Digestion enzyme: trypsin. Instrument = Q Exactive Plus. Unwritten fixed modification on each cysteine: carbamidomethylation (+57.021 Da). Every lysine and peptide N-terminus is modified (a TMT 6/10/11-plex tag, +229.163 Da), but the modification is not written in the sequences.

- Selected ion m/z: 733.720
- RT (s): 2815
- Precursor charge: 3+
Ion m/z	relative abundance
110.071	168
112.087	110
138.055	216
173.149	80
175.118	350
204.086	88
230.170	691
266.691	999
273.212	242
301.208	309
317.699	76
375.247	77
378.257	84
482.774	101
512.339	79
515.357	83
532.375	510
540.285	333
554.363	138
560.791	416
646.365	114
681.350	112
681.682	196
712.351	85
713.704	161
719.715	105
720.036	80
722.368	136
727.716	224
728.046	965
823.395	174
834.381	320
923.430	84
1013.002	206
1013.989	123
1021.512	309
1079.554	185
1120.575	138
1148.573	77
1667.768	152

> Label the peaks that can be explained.
112.087 immonium R-NH3, 175.118 y1, 230.170 tag ion, 266.691 y2++, 273.212 a1, 301.208 b1, 317.699 b4-NH3++, 482.774 b7++, 532.375 y2, 540.285 b8++, 554.363 b3, 560.791 y7++, 712.351 b11++, 727.716 precursor-H2O+++, 728.046 precursor-NH3+++, 823.395 y12++, 834.381 b13++, 1079.554 b8, 1120.575 y7, 1148.573 b9-H2O, 1667.768 b13

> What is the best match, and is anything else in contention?
APRPPSEDSQEEDKR
Assignment confidence: 99%
Competing matches: nothing close

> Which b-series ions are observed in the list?
b1, b3, b7, b8, b11 and b13.

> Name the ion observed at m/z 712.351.
That peak, m/z 712.351, is b11++: the first 11 residues (APRPPSEDSQE), charge 2+.

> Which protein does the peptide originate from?
Secretogranin-1 (SHLD1, A0A8C0QEE4), residues 491 to 505 (other genes whose proteins hold it: 1).

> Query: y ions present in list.
y1, y2, y7 and y12.